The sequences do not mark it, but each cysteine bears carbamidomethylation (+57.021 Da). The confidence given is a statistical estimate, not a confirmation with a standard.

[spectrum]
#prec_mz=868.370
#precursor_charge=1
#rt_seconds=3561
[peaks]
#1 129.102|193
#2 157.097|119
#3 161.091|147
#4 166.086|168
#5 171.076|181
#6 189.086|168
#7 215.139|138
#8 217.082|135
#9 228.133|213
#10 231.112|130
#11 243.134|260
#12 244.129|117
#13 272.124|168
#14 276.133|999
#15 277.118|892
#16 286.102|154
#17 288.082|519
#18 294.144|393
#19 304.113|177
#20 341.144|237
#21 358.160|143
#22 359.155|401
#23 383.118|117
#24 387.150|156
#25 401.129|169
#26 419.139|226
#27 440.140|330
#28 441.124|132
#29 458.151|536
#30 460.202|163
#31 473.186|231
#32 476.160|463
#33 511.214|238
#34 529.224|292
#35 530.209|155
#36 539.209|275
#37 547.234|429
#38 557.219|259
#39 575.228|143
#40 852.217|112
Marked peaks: 166.086 y1, 294.144 y2, 189.086 b2, 304.113 b3, 419.139 b4, 476.160 b5, 575.228 b6, 276.133 y2-H2O, 401.129 b4-H2O, 458.151 b5-H2O, 557.219 b6-H2O, 161.091 a2, 547.234 a6, 272.124 DGV internal, 288.082 DDG internal, 387.150 DDGV internal
Candidates:
1. STDDGVQF (high)
Modifications: none | Molecular formula: C36H53N9O16 | Calculated monoisotopic mass: 867.3610 Da | Backbone bonds with an ion: 6 of 7 | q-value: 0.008 | Observed mass: 867.363 Da | Residues the ladder does not order: S1-T2

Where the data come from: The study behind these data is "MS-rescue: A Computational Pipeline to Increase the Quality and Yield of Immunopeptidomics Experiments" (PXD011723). Derived from Homo sapiens. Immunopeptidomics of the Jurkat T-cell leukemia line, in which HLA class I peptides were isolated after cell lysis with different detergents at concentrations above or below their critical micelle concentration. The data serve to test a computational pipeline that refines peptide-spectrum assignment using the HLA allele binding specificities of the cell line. Detergent lysis, W6/32 anti-HLA class I immunoprecipitation, acid elution, reversed-phase prefractionation pooled into two fractions (odd/even), nano-UPLC-MS/MS on Orbitrap Fusion Lumos, unspecific cleavage, label-free. The spectra come from peptides that were not subjected to protease digestion. Instrument | Orbitrap Fusion Lumos.